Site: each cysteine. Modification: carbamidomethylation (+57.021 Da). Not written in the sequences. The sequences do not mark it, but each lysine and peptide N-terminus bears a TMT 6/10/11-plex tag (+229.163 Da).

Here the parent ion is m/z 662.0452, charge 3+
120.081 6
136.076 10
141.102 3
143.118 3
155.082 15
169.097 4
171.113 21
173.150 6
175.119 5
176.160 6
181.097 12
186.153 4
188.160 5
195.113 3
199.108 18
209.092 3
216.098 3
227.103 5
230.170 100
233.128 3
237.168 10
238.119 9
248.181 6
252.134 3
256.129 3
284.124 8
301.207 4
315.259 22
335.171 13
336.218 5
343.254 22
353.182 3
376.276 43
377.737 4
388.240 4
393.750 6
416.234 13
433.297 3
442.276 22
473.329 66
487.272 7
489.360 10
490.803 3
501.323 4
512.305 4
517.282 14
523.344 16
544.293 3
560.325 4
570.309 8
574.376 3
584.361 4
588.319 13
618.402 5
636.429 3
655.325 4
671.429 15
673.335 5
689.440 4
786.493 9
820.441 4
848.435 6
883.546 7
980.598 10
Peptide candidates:
1. GEATPYIPGPTPTPK 99%
Modifications: only the fixed ones | Formula: C86[13C]8H148N18[15N]2O26 | Monoisotopic mass: 1983.1083 Da | Share of listed intensity explained: 51% | Cleavages seen: 9 of 14 | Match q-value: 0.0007 | Species: Emiliania huxleyi | Precursor neutral mass: 1983.114 Da | Residues the ladder does not order: G1-E2, P5-Y6, P8-T11
Peaks accounted for:
136.076 Imm-Y
230.170 cleaved tag
237.168 y2(2+)
238.119 int(GPT-18)
252.134 int(PGP)
256.129 int(GPT)
336.218 y4(2+)
353.182 int(PGPT)
376.276 y1
377.737 y5-18(2+)
388.240 a2
416.234 b2
473.329 y2
487.272 b3
512.305 y8(2+)
560.325 a4
570.309 b4-18
574.376 y3
588.319 b4
671.429 y4
820.441 a6
848.435 b6

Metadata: The sample was prepared from Emiliania huxleyi. Digestion enzyme: trypsin. Mass spectrometer: Q Exactive HF. Fragmentation method: HCD.